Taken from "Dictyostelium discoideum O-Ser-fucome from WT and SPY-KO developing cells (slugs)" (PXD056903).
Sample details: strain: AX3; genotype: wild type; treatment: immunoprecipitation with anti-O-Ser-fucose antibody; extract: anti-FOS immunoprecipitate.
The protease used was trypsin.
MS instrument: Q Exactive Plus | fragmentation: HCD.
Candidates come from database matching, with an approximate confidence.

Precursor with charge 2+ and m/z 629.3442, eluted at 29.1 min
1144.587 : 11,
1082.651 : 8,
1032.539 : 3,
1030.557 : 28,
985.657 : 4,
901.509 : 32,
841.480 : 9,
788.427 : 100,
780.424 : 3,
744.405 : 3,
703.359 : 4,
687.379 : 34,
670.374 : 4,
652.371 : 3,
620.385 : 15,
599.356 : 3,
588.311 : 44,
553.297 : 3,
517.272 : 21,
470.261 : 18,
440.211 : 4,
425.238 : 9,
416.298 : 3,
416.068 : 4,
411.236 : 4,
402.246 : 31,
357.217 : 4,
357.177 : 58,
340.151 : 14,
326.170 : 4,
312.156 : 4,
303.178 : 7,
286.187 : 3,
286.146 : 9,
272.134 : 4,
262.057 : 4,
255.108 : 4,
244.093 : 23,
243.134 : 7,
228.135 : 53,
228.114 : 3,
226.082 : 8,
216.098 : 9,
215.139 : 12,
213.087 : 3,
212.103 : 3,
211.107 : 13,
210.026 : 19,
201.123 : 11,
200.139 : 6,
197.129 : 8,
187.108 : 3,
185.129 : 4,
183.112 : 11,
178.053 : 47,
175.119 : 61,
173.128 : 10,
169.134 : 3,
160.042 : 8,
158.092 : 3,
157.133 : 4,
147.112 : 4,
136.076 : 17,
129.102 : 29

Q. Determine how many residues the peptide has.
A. 11 residues in total.

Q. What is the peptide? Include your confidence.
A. INEITVADVQR - secure, 99%

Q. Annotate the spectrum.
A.
m/z 788.427: y(7)
m/z 175.119: y(1)
m/z 357.177: b(3)
m/z 228.135: b(2)
m/z 588.311: y(5)
m/z 687.379: y(6)
m/z 901.509: y(8)
m/z 402.246: y(3)
m/z 1030.557: y(9)
m/z 244.093: internal NE
m/z 517.272: y(4)
m/z 470.261: b(4)
m/z 340.151: b(3)-NH3
m/z 211.107: b(2)-NH3
m/z 215.139: internal IT
m/z 183.112: internal TV-H2O
m/z 1144.587: y(10)
m/z 201.123: internal TV
m/z 173.128: internal TV-CO
m/z 216.098: internal NE-CO
m/z 226.082: internal NE-H2O
m/z 197.129: internal IT-H2O
m/z 243.134: internal EI
m/z 303.178: y(2)
m/z 200.139: a(2)
m/z 670.374: b(6)
m/z 652.371: b(6)-H2O
m/z 158.092: y(1)-NH3
m/z 553.297: b(5)-H2O

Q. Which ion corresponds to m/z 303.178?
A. The peak at m/z 303.178 is y(2): the last 2 residues (QR), charge 1+.

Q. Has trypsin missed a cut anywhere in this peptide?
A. None present.

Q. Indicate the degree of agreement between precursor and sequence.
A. That is an error of +1.1 ppm, since the calculated m/z is 629.3435.